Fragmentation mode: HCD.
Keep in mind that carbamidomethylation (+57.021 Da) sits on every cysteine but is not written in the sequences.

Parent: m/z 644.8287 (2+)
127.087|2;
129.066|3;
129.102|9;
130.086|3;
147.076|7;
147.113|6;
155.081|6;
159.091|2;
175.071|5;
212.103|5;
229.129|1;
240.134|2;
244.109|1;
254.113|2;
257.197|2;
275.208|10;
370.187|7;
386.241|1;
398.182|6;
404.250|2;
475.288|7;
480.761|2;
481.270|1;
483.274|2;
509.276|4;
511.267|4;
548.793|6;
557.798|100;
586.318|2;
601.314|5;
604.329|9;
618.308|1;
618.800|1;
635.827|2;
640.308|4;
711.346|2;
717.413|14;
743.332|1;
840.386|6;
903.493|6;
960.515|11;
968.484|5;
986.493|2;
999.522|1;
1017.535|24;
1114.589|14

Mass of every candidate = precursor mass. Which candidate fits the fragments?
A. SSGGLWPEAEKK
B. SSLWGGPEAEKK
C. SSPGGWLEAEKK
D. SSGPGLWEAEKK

The answer is C. How many b and y ions does each candidate match? 9 for A, 9 for B, 15 for C and 12 for D.

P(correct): 99%
Ions assigned: 147.113 is y_1 +K, 275.208 is y_2 +K, 404.250 is y_3 +E, 475.288 is y_4 +A, 604.329 is y_5 +E, 717.413 is y_6 +L, 903.493 is y_7 +W, 960.515 is y_8 +G, 480.761 is y_8^2, 1017.535 is y_9 +G, 509.276 is y_9^2, 1114.589 is y_10 +P, 557.798 is y_10^2, 601.314 is y_11^2 +S, 175.071 is b_2 +SS, 129.102 is y_1-H2O, 130.086 is y_1-NH3, 257.197 is y_2-H2O, 386.241 is y_3-H2O, 586.318 is y_5-H2O, 999.522 is y_9-H2O, 548.793 is y_10-H2O^2, 254.113 is b_3-H2O, 147.076 is a_2, 635.827 is prec-H2O^2, 127.087 is int(PG-CO), 155.081 is int(PG), 212.103 is int(PGG), 244.109 is int(GW), 398.182 is int(PGGW), 511.267 is int(PGGWL), 640.308 is int(PGGWLE), 159.091 is imm W